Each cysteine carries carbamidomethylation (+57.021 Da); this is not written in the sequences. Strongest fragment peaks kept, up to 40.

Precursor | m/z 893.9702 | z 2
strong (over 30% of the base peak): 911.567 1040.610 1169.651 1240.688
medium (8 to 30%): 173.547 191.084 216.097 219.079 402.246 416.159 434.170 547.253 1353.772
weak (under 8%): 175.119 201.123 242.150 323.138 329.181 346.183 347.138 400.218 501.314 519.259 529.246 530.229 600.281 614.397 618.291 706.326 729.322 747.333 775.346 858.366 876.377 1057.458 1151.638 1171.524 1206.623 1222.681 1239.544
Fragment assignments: 175.119 y1 +R | 402.246 y3 +QV | 501.314 y4 +V | 614.397 y5 +L | 911.567 y8 +PSL | 1040.610 y9 +E | 1169.651 y10 +E | 1240.688 y11 +A | 1353.772 y12 +L | 219.079 b2 +SM | 434.170 b4 +SQ | 547.253 b5 +L | 618.291 b6 +A | 747.333 b7 +E | 876.377 b8 +E | 1151.638 y10-H2O | 1222.681 y11-H2O | 416.159 b4-H2O | 529.246 b5-H2O | 530.229 b5-NH3 | 600.281 b6-H2O | 729.322 b7-H2O | 858.366 b8-H2O | 191.084 a2 | 519.259 a5 | 201.123 internal-SL | 216.097 internal-SQ | 242.150 internal-QL | 329.181 internal-SQL | 347.138 internal-MSQ | 400.218 internal-SQLA
Proposed peptide: SMSQLAEEPSLLVQVR, 99%
Modified residues: none; Elemental formula: C76H131N21O26S; Precursor mass error: -2.0 ppm; Explained intensity: 91%; Backbone bonds with an ion: 10 of 15; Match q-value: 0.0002; Neutral mass: 1785.926 Da; Residues the ladder does not order: S1-M2, S3-Q4, P9-L11, Q14-V15

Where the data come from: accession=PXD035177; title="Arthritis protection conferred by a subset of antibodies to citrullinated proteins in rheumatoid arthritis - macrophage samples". The sample was prepared from Mus musculus. Conditions of this sample: material: macrophage protein extract; treatment: LPS stimulation overnight; dose: 500 ng/ml LPS; extract: immunoprecipitation with biotinylated monoclonal antibody. Proteolysis: trypsin. Peptides were fragmented with HCD and the spectra were recorded on Orbitrap Fusion Lumos.